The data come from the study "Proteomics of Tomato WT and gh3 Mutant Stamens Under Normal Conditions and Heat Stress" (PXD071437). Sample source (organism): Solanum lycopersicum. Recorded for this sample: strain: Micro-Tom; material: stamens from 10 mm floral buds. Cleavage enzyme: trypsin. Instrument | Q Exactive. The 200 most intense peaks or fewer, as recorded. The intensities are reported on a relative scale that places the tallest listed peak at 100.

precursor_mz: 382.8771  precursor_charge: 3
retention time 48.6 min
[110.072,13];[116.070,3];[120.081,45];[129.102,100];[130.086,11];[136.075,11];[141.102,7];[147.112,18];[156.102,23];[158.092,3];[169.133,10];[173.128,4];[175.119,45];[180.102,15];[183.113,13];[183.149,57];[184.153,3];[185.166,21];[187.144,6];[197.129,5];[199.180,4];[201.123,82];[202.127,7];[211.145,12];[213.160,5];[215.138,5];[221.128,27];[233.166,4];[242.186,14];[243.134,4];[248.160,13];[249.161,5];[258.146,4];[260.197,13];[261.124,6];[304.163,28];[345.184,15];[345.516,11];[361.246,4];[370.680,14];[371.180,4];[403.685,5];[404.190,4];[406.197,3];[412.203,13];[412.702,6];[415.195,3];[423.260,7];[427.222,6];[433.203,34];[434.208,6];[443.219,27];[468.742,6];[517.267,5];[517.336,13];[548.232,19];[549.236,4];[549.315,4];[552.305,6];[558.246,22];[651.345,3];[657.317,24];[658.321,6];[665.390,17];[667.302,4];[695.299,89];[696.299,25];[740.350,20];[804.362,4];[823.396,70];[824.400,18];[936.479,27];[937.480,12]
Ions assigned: 175.12 is y1 +R, 304.16 is y2 +E, 433.20 is y3 +E, 548.23 is y4 +D, 695.30 is y5 +F, 823.40 is y6 +K, 412.20 is y6 2+, 936.48 is y7 +L, 468.74 is y7 2+, 517.27 is y8 2+ +P, 345.18 is y8 3+, 211.15 is b2 +IP, 158.09 is y1-NH3, 415.20 is y3-H2O, 403.69 is y6-NH3 2+, 183.15 is a2, 242.19 is int. LK, 120.08 is immonium F, 184.15 is a2 isotope, 345.52 is y8 3+ isotope, 404.19 is y6-NH3 2+ isotope, 412.70 is y6 2+ isotope, 434.21 is y3 isotope, 549.24 is y4 isotope, 696.30 is y5 isotope, 824.40 is y6 isotope, 937.48 is y7 isotope
Call: IPLKFDEER - 99%
Modifications: none | Chemical formula: C52H83N13O16 | Explained intensity: 48% | Bonds covered: 8 of 8 | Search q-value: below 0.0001 | From protein: Dual specificity protein phosphatase 4 (ptpkis1, Q93X44)